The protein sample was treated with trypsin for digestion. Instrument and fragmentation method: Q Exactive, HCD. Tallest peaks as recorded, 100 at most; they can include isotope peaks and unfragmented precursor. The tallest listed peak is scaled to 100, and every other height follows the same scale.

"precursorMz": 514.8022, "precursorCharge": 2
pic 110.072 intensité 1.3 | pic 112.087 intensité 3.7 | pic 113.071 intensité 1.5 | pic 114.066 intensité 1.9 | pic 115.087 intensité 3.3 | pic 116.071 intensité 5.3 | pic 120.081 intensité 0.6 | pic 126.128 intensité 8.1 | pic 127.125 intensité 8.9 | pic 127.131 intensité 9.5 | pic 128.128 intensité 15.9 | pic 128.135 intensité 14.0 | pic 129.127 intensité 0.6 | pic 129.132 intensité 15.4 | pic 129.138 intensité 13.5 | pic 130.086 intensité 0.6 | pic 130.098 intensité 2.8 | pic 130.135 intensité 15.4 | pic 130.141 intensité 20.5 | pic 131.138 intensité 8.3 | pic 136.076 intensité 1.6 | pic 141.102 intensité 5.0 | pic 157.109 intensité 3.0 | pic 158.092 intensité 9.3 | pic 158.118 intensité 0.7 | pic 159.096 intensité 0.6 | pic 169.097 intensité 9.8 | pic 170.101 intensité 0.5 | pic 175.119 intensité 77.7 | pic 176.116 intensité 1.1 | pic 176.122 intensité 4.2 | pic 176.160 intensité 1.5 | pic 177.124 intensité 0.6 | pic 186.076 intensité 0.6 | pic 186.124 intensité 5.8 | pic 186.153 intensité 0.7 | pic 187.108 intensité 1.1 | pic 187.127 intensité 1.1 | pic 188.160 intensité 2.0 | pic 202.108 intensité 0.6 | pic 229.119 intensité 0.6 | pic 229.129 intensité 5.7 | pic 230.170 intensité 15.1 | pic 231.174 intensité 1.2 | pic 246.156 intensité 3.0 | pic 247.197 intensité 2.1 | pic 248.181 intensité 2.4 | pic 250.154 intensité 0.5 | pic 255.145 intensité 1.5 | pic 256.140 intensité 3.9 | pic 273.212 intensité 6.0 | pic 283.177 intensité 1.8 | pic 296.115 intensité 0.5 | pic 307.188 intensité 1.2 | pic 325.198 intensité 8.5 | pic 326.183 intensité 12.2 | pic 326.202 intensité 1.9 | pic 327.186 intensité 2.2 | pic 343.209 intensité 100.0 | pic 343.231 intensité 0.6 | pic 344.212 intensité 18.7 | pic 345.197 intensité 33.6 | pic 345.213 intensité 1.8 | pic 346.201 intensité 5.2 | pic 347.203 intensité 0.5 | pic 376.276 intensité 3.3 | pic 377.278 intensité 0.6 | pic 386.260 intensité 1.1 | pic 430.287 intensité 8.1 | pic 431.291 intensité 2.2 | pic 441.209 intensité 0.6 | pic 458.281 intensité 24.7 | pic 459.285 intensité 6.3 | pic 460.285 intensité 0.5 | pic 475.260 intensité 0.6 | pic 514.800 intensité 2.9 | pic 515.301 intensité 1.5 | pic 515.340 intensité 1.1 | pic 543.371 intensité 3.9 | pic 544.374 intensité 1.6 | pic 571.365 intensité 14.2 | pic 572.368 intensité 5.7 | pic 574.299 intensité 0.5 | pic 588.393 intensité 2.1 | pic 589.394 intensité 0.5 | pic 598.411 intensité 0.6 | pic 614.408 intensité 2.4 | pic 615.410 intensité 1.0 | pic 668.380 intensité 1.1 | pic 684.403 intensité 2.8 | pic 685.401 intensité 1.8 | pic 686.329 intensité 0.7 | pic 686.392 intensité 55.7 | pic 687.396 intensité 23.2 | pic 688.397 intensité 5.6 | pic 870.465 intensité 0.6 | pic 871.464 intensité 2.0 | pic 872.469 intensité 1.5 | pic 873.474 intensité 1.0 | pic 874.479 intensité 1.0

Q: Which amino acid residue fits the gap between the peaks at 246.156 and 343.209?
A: The residue mass of proline (P) is 97.053, which matches the gap of 97.053.

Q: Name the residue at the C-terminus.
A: Arginine, written R.

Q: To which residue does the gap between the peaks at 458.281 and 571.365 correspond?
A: A residue mass of 113.084, that of leucine or isoleucine (L/I), matches the observed gap of 113.084.

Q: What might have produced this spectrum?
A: [TMT6plex]-DLLDPAR
Confidence: 99%

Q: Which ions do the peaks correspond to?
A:
y1+: 175.119
y2+: 246.156
y3+: 343.209
y6+: 684.403
b1+: 345.197
b2+: 458.281
b3+: 571.365
b4+: 686.392
y1-H2O+: 157.109
y1-NH3+: 158.092
y2-NH3+: 229.129
y3-H2O+: 325.198
y3-NH3+: 326.183
y4-NH3+: 441.209
b4-H2O+: 668.380
a2+: 430.287
a3+: 543.371
precursor++: 514.800
int(PA-CO): 141.102
int(PA): 169.097
int(LD): 229.119
Imm-R-NH3: 112.087
whole tag: 230.170
reporter: 126.128
reporter: 127.125
reporter: 127.131
reporter: 128.128
reporter: 128.135
reporter: 129.127
reporter: 129.132
reporter: 129.138
reporter: 130.135
reporter: 130.141
reporter: 131.138
y1-NH3+ isotope: 159.096
int(PA) isotope: 170.101
y1+ isotope: 176.122
y1+ 2nd isotope: 177.124
whole tag isotope: 231.174
y3-H2O+ isotope: 326.202
y3-NH3+ isotope: 327.186
y3+ isotope: 344.212
y3+ 2nd isotope: 345.213
b1+ isotope: 346.201
b1+ 2nd isotope: 347.203
a2+ isotope: 431.291
b2+ isotope: 459.285
b2+ 2nd isotope: 460.285
precursor++ isotope: 515.301
a3+ isotope: 544.374
b3+ isotope: 572.368
y6+ isotope: 685.401
b4+ isotope: 687.396
b4+ 2nd isotope: 688.397

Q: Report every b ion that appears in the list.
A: b1, b2, b3 and b4.

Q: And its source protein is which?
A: E3 ubiquitin-protein transferase MAEA (Maea, Q4VC33), residues 256 to 262.

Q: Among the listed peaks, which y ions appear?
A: y1, y2, y3 and y6.

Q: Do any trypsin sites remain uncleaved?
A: It has none.